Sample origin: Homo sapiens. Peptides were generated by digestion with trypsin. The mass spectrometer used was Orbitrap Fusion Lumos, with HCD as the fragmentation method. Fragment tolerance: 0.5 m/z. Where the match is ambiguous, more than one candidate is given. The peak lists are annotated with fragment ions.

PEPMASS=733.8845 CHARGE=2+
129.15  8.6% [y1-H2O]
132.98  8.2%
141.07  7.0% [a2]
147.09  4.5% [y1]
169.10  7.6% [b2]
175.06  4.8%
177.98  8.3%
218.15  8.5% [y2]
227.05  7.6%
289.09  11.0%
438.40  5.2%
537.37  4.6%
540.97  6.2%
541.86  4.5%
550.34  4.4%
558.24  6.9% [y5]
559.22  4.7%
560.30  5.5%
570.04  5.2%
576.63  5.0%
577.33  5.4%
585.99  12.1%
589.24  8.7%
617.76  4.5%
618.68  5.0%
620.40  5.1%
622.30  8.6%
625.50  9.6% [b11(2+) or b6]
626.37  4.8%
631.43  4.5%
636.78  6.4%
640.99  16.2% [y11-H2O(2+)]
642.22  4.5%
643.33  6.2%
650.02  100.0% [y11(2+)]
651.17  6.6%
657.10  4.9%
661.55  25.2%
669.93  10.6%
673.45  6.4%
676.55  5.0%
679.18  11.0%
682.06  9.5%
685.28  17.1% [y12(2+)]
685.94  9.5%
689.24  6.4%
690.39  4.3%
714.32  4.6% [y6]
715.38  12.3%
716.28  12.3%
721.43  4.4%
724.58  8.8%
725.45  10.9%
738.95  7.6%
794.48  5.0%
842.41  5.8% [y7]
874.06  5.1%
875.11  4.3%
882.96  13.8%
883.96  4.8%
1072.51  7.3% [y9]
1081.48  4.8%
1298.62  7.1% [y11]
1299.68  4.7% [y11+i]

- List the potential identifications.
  {"PAPETEKRPQDAK": "confident, 99%"}

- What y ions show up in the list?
  y1, y2, y5, y6, y7, y9, y11 and y12.